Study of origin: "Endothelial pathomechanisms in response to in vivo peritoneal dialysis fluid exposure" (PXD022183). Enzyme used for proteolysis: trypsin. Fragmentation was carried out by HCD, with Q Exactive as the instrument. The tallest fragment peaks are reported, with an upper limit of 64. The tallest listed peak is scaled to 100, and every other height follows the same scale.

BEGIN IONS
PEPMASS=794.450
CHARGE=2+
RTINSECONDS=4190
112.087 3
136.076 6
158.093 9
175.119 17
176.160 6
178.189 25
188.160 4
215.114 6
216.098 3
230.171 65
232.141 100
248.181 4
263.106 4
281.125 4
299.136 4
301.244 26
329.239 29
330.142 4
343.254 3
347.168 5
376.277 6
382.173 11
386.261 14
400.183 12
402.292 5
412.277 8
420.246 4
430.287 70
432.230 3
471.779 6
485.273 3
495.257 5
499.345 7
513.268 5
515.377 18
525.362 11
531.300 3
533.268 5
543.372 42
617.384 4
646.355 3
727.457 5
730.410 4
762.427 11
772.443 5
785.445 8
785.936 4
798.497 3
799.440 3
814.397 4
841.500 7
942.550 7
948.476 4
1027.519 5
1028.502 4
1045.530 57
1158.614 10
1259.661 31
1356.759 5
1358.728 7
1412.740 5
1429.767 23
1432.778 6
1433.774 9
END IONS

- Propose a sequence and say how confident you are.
  [+229.1629]-VTIPSNTISVN[+0.9840]GR
Probability correct: 99%

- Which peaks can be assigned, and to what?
    112.087 imm(R-NH3)
  158.093 y1-NH3
  175.119 y1
  215.114 y2-NH3
  216.098 internal NT
  230.171 whole tag
  232.141 y2
  281.125 internal PSN-H2O
  299.136 internal PSN
  301.244 a1
  329.239 b1
  330.142 y3-NH3
  347.168 y3
  400.183 internal PSNT
  402.292 a2
  412.277 b2-H2O
  430.287 b2
  513.268 internal PSNTI
  515.377 a3
  525.362 b3-H2O
  533.268 y5
  543.372 b3
  646.355 y6
  727.457 b5
  785.445 precursor-H2O++
  785.936 precursor-NH3++
  841.500 b6
  942.550 b7
  948.476 y9
  1027.519 y10-H2O
  1028.502 y10-NH3
  1045.530 y10
  1158.614 y11
  1259.661 y12
  1356.759 b11

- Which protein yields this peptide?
  Cordon-bleu protein-like 1 (COBLL1, Q53SF7), residues 1101 to 1113.

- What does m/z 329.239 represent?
  Peak m/z 329.239 -> b1: the first residue (V), charge 1+.